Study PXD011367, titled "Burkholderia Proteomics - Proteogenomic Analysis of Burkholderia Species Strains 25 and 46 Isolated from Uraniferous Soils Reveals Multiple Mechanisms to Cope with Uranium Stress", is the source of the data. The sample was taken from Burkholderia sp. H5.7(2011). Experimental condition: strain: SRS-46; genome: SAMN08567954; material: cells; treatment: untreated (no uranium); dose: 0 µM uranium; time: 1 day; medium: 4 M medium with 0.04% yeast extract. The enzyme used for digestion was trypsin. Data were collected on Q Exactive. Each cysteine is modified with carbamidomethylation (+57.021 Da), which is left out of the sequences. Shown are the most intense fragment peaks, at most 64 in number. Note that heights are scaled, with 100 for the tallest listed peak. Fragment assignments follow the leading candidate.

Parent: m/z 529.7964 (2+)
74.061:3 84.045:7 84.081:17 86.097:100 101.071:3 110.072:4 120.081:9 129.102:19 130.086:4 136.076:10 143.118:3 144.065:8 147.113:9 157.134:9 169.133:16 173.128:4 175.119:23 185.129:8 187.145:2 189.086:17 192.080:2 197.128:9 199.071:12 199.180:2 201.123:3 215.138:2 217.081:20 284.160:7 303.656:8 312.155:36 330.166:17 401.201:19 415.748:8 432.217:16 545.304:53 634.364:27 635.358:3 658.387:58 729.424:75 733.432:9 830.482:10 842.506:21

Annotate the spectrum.
175.119 [y1], 432.217 [y3], 545.304 [y4], 658.387 [y5], 729.424 [y6], 842.506 [y7], 217.081 [b2], 330.166 [b3], 401.201 [b4], 199.071 [b2-H2O], 312.155 [b3-H2O], 189.086 [a2], 157.134 [int(LA-CO)], 185.129 [int(LA)], 187.145 [int(TL-CO)], 197.128 [int(TL-H2O)], 215.138 [int(TL)], 74.061 [imm(T)], 84.045 [imm(E-H2O)], 86.097 [imm(L/I)], 101.071 [imm(Q)]

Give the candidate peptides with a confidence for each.
DTLAILQER, 0.99